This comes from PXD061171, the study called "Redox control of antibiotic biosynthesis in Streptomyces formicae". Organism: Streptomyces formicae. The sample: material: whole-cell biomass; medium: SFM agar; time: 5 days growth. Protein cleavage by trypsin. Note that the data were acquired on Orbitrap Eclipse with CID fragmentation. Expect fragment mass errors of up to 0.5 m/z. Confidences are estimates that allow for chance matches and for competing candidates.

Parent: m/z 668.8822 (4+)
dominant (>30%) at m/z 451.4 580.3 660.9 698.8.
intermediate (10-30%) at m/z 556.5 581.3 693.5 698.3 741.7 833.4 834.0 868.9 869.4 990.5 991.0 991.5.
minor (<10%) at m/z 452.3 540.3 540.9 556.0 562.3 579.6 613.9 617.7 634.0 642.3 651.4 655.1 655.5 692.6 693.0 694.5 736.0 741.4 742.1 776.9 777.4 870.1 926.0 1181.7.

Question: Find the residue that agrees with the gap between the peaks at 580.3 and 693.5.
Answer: The gap amounts to 113.2; the matching residue is leucine or isoleucine (L/I) at residue mass 113.1.

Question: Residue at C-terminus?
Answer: K (lysine).

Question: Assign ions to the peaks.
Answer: 451.4 (y1) | 580.3 (y2) | 693.5 (y3) | 556.5 (b4++) | 613.9 (b5++) | 776.9 (b8++) | 833.4 (b9++) | 869.4 (b10++) | 926.0 (b11++) | 991.0 (b12++) | 562.3 (y2-H2O) | 651.4 (a3) | 452.3 (y1 isotope) | 581.3 (y2 isotope) | 694.5 (y3 isotope)

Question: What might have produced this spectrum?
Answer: (+304.21)-NFLK(+304.21)DNPDLANEIEK(+304.21)
Confidence: firm

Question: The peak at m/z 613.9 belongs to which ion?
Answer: For m/z 613.9, the assignment is b5++: the first 5 residues (NFLKD), charge 2+.

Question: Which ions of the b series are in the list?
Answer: b4, b5, b8, b9, b10, b11 and b12.